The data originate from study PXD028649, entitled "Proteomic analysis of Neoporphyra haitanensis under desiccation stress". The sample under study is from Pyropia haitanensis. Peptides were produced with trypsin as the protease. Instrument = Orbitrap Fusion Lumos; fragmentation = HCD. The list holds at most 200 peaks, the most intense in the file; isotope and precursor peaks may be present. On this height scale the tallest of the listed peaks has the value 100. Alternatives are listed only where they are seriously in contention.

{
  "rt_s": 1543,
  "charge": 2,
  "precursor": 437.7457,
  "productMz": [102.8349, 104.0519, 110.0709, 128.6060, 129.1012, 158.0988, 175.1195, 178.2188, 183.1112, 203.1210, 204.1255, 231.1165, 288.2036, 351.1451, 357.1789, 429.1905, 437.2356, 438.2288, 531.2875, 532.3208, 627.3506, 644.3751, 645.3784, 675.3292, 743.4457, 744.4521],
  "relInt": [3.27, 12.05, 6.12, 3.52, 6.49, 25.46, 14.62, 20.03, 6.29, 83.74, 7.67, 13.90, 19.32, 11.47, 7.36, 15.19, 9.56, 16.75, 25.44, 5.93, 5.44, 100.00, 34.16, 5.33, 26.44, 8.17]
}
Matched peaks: 175.1195 is y1 +R | 288.2036 is y2 +I | 531.2875 is y4 +NE | 644.3751 is y5 +L | 743.4457 is y6 +V | 231.1165 is b2 +MV | 627.3506 is y5-NH3 | 203.1210 is a2 | 357.1789 is internal LNE | 104.0519 is immonium M | 204.1255 is a2 iso1 | 645.3784 is y5 iso1 | 744.4521 is y6 iso1
Sequence: MVLNEIR [high, 98%]
Theoretical neutral mass: 873.4742 Da | Mass error: +3.0 ppm | Matched intensity: 73% | Cleavages seen: 5 of 6 | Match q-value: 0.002 | Source protein: Uncharacterized protein (I4F81_010588, A0ACC3CE24) | Precursor neutral mass: 873.477 Da | Residues whose order the peaks leave open: N4-E5